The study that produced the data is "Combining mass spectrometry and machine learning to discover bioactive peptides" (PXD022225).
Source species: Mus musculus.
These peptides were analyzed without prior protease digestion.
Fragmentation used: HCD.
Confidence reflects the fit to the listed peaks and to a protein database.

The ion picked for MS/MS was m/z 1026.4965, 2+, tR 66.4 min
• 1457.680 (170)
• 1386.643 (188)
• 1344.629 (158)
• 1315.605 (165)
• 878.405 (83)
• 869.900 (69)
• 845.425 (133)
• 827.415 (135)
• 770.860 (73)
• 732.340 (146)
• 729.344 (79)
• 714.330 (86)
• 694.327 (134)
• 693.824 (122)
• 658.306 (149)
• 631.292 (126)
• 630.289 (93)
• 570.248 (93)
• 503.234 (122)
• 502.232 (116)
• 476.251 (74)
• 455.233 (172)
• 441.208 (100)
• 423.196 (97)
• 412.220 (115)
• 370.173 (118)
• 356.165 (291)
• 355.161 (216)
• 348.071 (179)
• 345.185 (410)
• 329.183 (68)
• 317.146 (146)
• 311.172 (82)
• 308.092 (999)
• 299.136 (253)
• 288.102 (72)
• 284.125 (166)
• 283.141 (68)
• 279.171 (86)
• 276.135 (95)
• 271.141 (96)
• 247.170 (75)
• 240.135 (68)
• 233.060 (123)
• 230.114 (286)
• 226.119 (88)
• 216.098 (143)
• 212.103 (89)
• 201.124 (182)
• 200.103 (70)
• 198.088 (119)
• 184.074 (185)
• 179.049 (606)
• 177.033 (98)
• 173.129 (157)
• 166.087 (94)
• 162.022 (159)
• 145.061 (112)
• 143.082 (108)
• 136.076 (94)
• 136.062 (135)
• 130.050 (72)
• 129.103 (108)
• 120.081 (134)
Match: AAQGQYVHTGSSGAAATQSLF
Probability: 90%
Other possibilities: none close
Bond coverage: 7 of 20
From protein: Fructose-bisphosphate aldolase B (Aldob, Q91Y97)
Protein positions: 338-358
Protein's organism: Mus musculus
Neutral mass: 2050.978 Da
Fragment annotation:
1386.643,b15
1457.680,b16
1315.605,b14
658.306,b14 2+
120.081,immonium F
694.327,b15 2+ iso1
693.824,b15 2+
143.082,b2
271.141,b3
166.087,y1
136.076,immonium Y
279.171,y2
878.405,b19-H2O 2+
729.344,b16 2+
476.251,y4-H2O
770.860,b17-H2O 2+